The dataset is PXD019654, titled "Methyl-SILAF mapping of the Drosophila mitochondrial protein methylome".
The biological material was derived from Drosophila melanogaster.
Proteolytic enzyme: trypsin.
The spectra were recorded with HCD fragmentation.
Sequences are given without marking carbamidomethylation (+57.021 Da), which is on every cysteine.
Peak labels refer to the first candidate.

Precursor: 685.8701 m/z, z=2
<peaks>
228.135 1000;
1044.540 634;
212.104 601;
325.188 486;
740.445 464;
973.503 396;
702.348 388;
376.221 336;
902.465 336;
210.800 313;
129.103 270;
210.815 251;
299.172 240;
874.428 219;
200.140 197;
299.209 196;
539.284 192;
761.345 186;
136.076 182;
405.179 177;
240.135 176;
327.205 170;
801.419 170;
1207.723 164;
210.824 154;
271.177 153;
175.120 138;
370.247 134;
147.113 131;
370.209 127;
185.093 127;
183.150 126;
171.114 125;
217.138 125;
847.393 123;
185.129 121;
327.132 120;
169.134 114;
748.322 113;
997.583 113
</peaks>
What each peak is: y1-H2O 129.103, Y immonium 136.076, y1 147.113, int GL 171.114, a3 200.140, b3 228.135, a4 299.209, int YY 327.132, b4 327.205, y3 376.221, y4 539.284, y5 702.348, y6 801.419, y7 902.465, y8 973.503, y9 1044.540
Top hit: GGLVAATVYYTQK - near certain
Share of listed intensity explained: 49%
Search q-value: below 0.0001
Protein: MICOS complex subunit MIC13 homolog QIL1 (QIL1, Q9VVH3)
Residues: 9-21
Protein's organism: Drosophila melanogaster
Order taken from the database: G1-L3, T11-Q12